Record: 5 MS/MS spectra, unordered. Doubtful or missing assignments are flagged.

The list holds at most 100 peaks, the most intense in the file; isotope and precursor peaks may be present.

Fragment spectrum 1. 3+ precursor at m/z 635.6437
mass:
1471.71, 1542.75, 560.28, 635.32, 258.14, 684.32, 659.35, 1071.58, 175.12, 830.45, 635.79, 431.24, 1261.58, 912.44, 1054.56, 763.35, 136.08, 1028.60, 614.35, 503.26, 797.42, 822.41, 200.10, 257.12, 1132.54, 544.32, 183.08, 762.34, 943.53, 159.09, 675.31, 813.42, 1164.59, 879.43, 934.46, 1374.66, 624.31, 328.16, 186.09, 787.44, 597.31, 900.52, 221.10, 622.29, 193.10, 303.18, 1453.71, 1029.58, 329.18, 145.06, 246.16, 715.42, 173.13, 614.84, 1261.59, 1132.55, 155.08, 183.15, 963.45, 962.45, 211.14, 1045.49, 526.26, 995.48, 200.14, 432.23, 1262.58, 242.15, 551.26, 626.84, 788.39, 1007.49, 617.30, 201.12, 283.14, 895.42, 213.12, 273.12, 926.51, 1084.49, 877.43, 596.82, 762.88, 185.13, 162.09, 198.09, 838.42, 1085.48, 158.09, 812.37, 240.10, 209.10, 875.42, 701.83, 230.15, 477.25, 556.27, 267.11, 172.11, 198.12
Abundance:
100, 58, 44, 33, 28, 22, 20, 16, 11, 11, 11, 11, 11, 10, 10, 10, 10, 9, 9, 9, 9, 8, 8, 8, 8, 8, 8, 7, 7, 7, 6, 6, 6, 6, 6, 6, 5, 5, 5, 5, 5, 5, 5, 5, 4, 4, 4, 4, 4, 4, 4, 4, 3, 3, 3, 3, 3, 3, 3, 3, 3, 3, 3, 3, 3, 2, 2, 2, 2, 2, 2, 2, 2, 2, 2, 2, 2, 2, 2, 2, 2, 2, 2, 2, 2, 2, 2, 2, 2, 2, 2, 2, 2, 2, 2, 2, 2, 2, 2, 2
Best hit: unassigned

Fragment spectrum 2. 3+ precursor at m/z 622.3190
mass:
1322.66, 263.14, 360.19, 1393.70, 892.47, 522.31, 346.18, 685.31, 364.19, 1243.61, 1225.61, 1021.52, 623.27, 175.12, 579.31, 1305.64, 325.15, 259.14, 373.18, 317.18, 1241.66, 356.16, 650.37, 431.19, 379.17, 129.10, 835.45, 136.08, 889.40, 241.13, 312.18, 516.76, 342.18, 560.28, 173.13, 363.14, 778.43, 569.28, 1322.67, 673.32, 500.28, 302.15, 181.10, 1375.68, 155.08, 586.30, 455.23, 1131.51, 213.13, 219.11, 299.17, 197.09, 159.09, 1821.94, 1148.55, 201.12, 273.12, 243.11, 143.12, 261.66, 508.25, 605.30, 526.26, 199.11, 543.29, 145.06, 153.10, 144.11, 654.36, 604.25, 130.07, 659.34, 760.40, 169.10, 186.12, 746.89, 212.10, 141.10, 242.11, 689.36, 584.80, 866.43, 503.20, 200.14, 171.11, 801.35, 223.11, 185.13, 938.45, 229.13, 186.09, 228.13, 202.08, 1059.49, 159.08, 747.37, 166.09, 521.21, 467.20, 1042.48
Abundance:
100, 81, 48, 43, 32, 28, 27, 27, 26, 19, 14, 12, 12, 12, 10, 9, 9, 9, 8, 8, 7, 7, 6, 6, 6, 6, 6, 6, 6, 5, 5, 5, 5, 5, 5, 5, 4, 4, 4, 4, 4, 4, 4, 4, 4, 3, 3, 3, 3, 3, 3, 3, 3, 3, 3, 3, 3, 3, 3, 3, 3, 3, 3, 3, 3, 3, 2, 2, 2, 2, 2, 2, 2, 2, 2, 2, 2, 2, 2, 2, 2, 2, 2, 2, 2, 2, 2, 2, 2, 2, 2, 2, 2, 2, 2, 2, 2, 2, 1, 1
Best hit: no peptide assigned

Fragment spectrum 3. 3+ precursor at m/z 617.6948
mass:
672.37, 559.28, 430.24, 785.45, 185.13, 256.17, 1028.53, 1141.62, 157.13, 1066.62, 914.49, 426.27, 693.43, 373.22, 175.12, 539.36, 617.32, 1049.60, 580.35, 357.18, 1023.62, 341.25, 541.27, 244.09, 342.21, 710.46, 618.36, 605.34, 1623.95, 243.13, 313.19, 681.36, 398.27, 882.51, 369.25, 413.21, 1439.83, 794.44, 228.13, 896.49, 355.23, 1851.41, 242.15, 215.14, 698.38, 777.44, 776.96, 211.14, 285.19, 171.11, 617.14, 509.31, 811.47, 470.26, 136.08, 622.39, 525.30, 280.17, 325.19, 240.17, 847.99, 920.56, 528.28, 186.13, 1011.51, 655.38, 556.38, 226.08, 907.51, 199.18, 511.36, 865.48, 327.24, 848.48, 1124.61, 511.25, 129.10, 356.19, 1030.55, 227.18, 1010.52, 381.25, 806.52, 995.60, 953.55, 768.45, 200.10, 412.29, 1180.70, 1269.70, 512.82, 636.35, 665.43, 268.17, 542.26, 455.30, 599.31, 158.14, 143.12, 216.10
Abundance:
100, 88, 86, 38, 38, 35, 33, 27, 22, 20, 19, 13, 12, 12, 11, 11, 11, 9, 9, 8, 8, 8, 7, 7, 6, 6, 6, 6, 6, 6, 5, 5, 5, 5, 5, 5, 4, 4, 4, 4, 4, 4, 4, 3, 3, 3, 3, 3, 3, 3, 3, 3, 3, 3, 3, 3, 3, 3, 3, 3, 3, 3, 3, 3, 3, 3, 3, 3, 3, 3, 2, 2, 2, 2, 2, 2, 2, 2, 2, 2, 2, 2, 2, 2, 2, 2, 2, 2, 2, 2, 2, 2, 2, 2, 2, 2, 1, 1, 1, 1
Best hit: IAALGLK[Carbamyl]LNELLEGPTR [fairly high, 90%]
Mods: carbamylation on K7
Chemical formula: C82H143N23O25
Precursor error: +0.0 ppm
Protein: NAD-specific glutamate dehydrogenase (gdhB, Q9HZE0)
Location: 1436-1452
Species: Pseudomonas aeruginosa
Residues whose order the peaks leave open: I1-A2, P15-T16
Peak identities: 175.12 = y1, 373.22 = y3, 430.24 = y4, 559.28 = y5, 672.37 = y6, 785.45 = y7, 914.49 = y8, 1028.53 = y9, 1141.62 = y10, 185.13 = b2, 256.17 = b3, 369.25 = b4, 426.27 = b5, 539.36 = b6, 710.46 = b7, 1066.62 = b10, 356.19 = y3-NH3, 413.21 = y4-NH3, 541.27 = y5-H2O, 896.49 = y8-H2O, 1010.52 = y9-H2O, 1011.51 = y9-NH3, 693.43 = b7-NH3, 920.56 = b9-NH3, 1049.60 = b10-NH3, 525.30 = b10-NH3++, 157.13 = a2, 341.25 = a4, 398.27 = a5, 511.36 = a6, 143.12 = int(LG-CO), 171.11 = int(LG), 199.18 = int(LL-CO), 215.14 = int(EL-CO), 216.10 = int(NE-CO), 226.08 = int(NE-H2O), 227.18 = int(LL), 228.13 = int(LN), 242.15 = int(ALG), 243.13 = int(EL), 244.09 = int(NE), 285.19 = int(LK[Carbamyl]), 313.19 = int(AALG), 342.21 = int(GLK[Carbamyl]), 355.23 = int(ALGL), 357.18 = int(LNE), 455.30 = int(LGLK[Carbamyl]), 470.26 = int(LNEL), 528.28 = int(K[Carbamyl]LNE), 158.14 = a2 iso1, 186.13 = b2 iso1

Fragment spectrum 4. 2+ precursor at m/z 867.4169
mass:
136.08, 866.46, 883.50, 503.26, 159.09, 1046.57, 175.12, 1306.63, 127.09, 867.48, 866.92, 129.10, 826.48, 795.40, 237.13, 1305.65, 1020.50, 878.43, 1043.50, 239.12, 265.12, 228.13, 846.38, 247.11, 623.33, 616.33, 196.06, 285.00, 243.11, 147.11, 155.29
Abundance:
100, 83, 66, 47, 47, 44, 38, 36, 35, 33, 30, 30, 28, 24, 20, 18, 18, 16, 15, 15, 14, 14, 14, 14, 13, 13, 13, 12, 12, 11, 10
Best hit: YTYGSDYGPLIVNDR via the M+1 peak [high, 99%]
Mods: none
Chemical formula: C78H113N19O26
Protein: Elastase (lasB, P14756)
Location: 212-226
Species: Pseudomonas aeruginosa
Residues whose order the peaks leave open: Y1-T2, G4-D6, P9-L10, V12-D14
Peak identities: 175.12 = y1, 503.26 = y4, 616.33 = y5, 826.48 = y7, 883.50 = y8, 1046.57 = y9, 1305.65 = y12, 265.12 = b2, 247.11 = b2-H2O, 237.13 = a2, 866.92 = p++, 136.08 = imm(Y)

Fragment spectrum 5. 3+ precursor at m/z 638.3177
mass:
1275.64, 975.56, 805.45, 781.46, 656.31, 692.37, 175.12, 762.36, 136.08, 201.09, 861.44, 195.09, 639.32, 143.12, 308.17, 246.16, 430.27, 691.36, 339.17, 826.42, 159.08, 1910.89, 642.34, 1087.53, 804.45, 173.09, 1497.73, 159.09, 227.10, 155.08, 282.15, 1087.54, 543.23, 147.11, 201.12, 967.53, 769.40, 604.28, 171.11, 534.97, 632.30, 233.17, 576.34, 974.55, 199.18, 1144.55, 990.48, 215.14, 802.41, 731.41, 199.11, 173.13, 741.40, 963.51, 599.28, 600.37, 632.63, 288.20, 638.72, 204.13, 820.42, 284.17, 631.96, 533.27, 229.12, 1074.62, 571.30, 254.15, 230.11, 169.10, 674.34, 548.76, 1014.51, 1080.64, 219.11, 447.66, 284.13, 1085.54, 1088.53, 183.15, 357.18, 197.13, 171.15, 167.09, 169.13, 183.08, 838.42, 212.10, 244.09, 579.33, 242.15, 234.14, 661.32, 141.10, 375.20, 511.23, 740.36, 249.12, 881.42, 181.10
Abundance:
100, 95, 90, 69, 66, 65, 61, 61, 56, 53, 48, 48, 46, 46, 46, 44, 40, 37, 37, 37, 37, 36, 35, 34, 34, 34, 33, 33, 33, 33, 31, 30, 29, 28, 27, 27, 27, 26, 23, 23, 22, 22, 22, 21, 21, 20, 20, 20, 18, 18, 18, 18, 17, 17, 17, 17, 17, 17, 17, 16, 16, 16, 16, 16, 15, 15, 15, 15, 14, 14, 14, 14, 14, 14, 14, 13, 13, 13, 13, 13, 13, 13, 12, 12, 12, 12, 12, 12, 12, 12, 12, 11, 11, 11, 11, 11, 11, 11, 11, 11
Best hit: H[Carbamidomethyl]GQYILGPEVTELEDR [low, 40%]; else [Carbamidomethyl]-HGQYILGPEVTELEDR [very low, 30%]
Peak identities under the best match: 175.12 = y1, 661.32 = y5, 762.36 = y6, 861.44 = y7, 990.48 = y8, 1087.53 = y9, 1144.55 = y10, 543.23 = b4, 656.31 = b5, 769.40 = b6, 826.42 = b7, 167.09 = a1, 741.40 = a6, 632.30 = p-H2O+++, 136.08 = imm(Y), 1088.53 = y9 iso1

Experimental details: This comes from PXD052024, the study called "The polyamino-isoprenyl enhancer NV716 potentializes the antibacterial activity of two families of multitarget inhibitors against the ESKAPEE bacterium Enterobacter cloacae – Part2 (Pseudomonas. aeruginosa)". The material is from Pseudomonas aeruginosa BWHPSA046. Enzyme used for proteolysis: trypsin. Instrument for these spectra: Q Exactive Plus. Peaks come from MaxQuant's processed lists, in which most multiply charged fragments are given as 1+.